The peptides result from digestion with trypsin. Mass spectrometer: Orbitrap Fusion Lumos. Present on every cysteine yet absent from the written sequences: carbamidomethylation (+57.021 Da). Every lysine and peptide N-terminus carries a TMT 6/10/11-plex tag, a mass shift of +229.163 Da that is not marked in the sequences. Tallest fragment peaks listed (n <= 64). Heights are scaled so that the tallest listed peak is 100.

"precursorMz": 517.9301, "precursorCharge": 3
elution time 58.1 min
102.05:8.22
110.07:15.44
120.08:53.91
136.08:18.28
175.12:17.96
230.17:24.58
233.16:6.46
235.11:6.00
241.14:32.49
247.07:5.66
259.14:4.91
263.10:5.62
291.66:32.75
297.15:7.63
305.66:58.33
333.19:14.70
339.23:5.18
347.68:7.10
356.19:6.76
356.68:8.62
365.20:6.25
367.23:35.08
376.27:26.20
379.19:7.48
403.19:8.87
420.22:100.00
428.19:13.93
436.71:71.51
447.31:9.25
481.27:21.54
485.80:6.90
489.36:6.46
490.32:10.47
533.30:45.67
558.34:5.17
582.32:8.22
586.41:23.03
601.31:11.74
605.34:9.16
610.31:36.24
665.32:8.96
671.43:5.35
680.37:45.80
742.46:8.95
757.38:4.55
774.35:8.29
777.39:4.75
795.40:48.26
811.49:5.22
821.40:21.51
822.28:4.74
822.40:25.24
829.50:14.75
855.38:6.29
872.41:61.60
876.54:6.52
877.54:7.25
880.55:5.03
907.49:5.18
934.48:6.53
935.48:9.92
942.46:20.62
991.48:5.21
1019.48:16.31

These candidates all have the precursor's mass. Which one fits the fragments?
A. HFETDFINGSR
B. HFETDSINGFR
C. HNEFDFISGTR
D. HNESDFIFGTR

C
Matches (b and y ions) = 2 for A, 2 for B, 17 for C and 8 for D.

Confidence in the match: 99%
Annotated peaks:
  420.22 y4
  436.71 b5++
  872.41 b5
  305.66 b3++
  120.08 immonium F
  795.40 y7
  680.37 y6
  533.30 y5
  610.31 b3
  367.23 b1
  241.14 b2++
  230.17 tag ion
  481.27 b2
  942.46 y8
  175.12 y1
  1019.48 b6
  110.07 immonium H
  333.19 y3
  428.19 b5-NH3++
  403.19 y4-NH3
  102.05 immonium E
  582.32 a3
  297.15 b3-NH3++
  379.19 b4++
  855.38 b5-NH3
  235.11 internal FD-CO
  263.10 internal FD
  991.48 a6
  339.23 a1
  259.14 y2-NH3
  777.39 y7-H2O
  757.38 b4